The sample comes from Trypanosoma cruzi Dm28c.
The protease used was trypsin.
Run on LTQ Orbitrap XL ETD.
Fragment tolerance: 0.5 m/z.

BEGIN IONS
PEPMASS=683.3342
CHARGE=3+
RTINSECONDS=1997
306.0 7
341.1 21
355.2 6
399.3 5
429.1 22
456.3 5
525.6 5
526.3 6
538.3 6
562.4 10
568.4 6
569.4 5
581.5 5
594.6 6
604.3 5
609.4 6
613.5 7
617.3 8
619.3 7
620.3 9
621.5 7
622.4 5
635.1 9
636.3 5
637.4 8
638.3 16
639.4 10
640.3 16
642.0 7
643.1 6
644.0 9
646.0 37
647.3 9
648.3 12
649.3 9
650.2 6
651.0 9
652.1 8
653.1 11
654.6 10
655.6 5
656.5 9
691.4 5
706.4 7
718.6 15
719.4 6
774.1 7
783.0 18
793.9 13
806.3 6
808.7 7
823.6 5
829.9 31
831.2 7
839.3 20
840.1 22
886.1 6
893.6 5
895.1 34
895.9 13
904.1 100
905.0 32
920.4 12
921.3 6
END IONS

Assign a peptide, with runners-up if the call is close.
LKELENC(cam)LKNDEYHSR
Estimated probability: 99%

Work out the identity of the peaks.
- 399.3: y3
- 562.4: y4
- 581.5: y9 2+
- 646.0: y15 3+
- 691.4: y5
- 718.6: y11 2+
- 783.0: y12 2+
- 806.3: y6
- 839.3: y13 2+
- 895.1: y14-H2O 2+
- 904.1: y14 2+
- 920.4: y7
- 921.3: y7 M+1

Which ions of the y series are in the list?
y3, y4, y5, y6, y7, y9, y11, y12, y13, y14 and y15.

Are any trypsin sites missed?
2 (after K2 and K9).

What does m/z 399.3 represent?
m/z: 399.3 | Ion: y3 | Description: the last 3 residues (HSR), charge 1+

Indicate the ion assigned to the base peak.
That's y14 2+ at m/z 904.1, in other words the last 14 residues (ELENCLKNDEYHSR), charge 2+.